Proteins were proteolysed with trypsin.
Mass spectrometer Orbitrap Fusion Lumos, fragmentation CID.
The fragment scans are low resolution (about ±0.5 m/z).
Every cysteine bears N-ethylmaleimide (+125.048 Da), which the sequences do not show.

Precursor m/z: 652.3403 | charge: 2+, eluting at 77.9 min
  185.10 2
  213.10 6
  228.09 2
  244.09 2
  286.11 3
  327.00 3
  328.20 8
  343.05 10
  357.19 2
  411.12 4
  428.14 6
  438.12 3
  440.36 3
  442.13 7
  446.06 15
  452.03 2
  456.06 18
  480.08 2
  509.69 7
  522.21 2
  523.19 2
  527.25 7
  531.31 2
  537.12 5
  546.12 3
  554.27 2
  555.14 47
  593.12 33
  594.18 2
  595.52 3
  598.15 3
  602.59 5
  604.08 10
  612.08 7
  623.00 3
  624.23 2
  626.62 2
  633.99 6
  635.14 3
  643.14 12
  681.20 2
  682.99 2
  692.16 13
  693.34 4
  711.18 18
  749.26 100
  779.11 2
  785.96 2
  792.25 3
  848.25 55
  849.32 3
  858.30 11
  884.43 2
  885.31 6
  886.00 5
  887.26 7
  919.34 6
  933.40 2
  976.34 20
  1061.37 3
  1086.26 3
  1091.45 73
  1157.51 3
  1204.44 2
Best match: VLDGAVGVFCAK
Chance of being right: 99%
Modifications: only the fixed ones
Formula: C59H94N14O17S
Share of listed intensity explained: 76%
Bonds covered: 11 of 11
Neutral mass: 1302.666 Da
Order not fixed by the main ion series: none
Peak annotations:
  185.10 2 = a2
  213.10 6 = b2
  228.09 2 = ?
  244.09 2 = ?
  286.11 3 = ?
  327.00 3 = ?
  328.20 8 = ?
  343.05 10 = ?
  357.19 2 = a4
  411.12 4 = ?
  428.14 6 = ?
  438.12 3 = b5-H2O
  440.36 3 = ?
  442.13 7 = ?
  446.06 15 = y3
  452.03 2 = ?
  456.06 18 = b5
  480.08 2 = ?
  509.69 7 = ?
  522.21 2 = ?
  523.19 2 = ?
  527.25 7 = a6
  531.31 2 = ?
  537.12 5 = b6-H2O
  546.12 3 = y10^2
  554.27 2 = ?
  555.14 47 = b6
  593.12 33 = y4
  594.18 2 = ?
  595.52 3 = ?
  598.15 3 = ?
  602.59 5 = ?
  604.08 10 = ?
  612.08 7 = b7
  623.00 3 = ?
  624.23 2 = ?
  626.62 2 = ?
  633.99 6 = ?
  635.14 3 = ?
  643.14 12 = prec-H2O^2
  681.20 2 = ?
  682.99 2 = ?
  692.16 13 = y5
  693.34 4 = ?
  711.18 18 = b8
  749.26 100 = y6
  779.11 2 = ?
  785.96 2 = ?
  792.25 3 = ?
  848.25 55 = y7
  849.32 3 = y7+i
  858.30 11 = b9
  884.43 2 = ?
  885.31 6 = ?
  886.00 5 = ?
  887.26 7 = ?
  919.34 6 = y8
  933.40 2 = ?
  976.34 20 = y9
  1061.37 3 = ?
  1086.26 3 = b10
  1091.45 73 = y10
  1157.51 3 = b11
  1204.44 2 = y11